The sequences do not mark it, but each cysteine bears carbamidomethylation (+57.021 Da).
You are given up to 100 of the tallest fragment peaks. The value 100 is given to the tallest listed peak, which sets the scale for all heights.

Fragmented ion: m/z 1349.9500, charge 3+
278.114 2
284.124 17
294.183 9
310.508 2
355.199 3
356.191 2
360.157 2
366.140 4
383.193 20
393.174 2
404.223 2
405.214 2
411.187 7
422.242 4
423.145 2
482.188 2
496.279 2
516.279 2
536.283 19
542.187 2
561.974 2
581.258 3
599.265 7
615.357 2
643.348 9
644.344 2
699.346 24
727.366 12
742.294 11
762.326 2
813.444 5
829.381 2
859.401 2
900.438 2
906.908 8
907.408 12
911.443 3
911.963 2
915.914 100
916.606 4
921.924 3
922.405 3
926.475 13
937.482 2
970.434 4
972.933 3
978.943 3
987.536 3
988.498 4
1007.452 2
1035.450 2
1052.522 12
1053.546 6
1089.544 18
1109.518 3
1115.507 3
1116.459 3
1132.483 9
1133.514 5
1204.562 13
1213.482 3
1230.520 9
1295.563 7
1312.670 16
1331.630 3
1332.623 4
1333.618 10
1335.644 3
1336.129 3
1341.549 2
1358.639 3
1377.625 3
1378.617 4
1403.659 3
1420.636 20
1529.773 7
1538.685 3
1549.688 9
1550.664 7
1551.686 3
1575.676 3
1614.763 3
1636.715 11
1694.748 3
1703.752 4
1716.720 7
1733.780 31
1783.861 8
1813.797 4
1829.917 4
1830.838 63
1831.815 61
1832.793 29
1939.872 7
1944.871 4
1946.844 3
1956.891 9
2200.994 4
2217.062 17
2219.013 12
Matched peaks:
y2 294.183
y3 422.242
y4 536.283
y5 699.346
y7 926.475
y8 1089.544
y9 1204.562
y10 1333.618
y11 1420.636
y12 1549.688
y13 1636.715
y14 1733.780
y15 1830.838
y15(2+) 915.914
y16 1944.871
y16(2+) 972.933
b6 643.348
b12 1312.670
b21(2+) 1109.518
b33(2+) 1813.797
y3-NH3 405.214
y14-NH3 1716.720
y15-H2O(2+) 906.908
y15-NH3(2+) 907.408
y21-NH3(2+) 1230.520
y30-NH3(2+) 1694.748
b14-NH3(2+) 727.366
b21-NH3 2200.994
int. YN 278.114
int. PDA 284.124
int. EKP 355.199
int. FPD 360.157
int. PDAV 383.193
int. PPSE 411.187
int. PDAVSE 599.265
ID: LFPDAVSEKPLDGTTSTDN[Deamidated]NNPPSESEDYNLYNQFK, uncertain, 40%; or LFPDAVSEKPLDGTTSTDNNNPPSESEDYNLYNQFK at M+1, outside chance, 35%; or LFPDAVSEKPLDGTTSTDNN[Deamidated]NPPSESEDYNLYNQFK, outside chance, 10%
Protein match: Rab3 GTPase-activating protein catalytic subunit (RAB3GAP1, Q15042); Position in protein: 414-449; Precursor neutral mass: 4046.828 Da

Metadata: The sample material stems from Homo sapiens. Cells lysed in SDS buffer, briefly run on NuPAGE gel, in-gel trypsin digestion; nanoACQUITY UPLC BEH C18 245 min gradient, Q Exactive Plus or HF, top-20 DDA; MaxQuant LFQ. Sample details: strain: OVISE; material: cultured cells; genotype: ARID1A mutant with tet-inducible wild-type ARID1A; treatment: vehicle (DMSO); time: 96 h; medium: RPMI 1640 with 10% fetal calf serum. Fragmentation method: HCD.